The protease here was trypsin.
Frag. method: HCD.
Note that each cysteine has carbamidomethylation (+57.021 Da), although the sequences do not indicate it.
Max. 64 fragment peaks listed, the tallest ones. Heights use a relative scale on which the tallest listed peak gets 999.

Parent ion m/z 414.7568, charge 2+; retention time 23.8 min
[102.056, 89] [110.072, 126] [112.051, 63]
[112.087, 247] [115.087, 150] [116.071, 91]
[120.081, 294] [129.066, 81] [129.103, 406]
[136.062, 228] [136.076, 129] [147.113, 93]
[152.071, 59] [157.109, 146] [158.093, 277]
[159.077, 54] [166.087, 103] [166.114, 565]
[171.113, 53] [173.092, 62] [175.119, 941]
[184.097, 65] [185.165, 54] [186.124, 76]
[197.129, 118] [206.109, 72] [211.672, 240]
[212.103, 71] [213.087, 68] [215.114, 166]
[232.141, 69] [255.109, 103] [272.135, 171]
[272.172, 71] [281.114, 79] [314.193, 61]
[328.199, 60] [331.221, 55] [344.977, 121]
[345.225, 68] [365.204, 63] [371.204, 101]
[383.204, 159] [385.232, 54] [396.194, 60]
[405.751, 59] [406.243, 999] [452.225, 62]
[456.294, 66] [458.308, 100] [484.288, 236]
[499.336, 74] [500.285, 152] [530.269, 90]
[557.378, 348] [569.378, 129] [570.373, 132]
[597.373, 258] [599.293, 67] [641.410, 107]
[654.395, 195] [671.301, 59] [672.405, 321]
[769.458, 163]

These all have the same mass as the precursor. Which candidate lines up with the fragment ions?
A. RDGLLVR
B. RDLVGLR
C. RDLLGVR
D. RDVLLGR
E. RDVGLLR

Option D.

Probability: 99%
Annotated peaks:
mz,ion
175.12,y1
232.14,y2
345.23,y3
458.31,y4
557.38,y5
672.41,y6
272.14,b2
371.20,b3
484.29,b4
597.37,b5
654.40,b6
157.11,y1-18
158.09,y1-17
215.11,y2-17
328.20,y3-17
255.11,b2-17
456.29,a4
569.38,a5
405.75,precursor-18^2+
406.24,precursor-17^2+
171.11,int. LG
112.09,immonium R-17